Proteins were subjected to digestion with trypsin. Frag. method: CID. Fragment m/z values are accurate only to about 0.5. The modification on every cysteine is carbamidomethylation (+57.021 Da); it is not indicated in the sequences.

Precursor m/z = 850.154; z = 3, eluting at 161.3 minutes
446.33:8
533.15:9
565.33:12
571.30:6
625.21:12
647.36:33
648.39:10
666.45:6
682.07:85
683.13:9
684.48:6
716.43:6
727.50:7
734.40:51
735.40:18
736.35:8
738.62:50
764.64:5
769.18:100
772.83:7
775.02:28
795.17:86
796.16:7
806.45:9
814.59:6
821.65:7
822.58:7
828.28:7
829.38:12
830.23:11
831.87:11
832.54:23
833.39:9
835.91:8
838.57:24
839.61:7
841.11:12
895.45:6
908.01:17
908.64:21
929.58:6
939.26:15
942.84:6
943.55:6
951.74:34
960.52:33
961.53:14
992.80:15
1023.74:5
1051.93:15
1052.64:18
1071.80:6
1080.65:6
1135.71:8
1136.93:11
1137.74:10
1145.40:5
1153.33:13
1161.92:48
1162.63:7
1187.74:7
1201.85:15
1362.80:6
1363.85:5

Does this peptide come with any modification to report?
No modification to report.

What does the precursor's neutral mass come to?
The expression (m/z − 1.00728) × 3 evaluates to 2547.440 Da.

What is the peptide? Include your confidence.
LIPQLPVMENLLNILISNSGLEK, probability 0.99

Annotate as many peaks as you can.
446.33 [y4], 533.15 [y5], 647.36 [y6], 734.40 [y7], 960.52 [y9], 1187.74 [y11], 764.64 [y14++], 992.80 [y18++], 1161.92 [y21++], 565.33 [b5], 1135.71 [b10], 625.21 [b11++], 738.62 [b13++], 795.17 [b14++], 908.01 [b16++], 951.74 [b17++], 1051.93 [b19++], 1080.65 [b20++], 1201.85 [b22++], 716.43 [y7-H2O], 943.55 [y9-NH3], 1071.80 [b20-H2O++], 829.38 [y8-H2O or y15++], 648.39 [y6 M+1], 735.40 [y7 M+1], 961.53 [y9 M+1]

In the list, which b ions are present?
b5, b10, b11, b13, b14, b16, b17, b19, b20 and b22.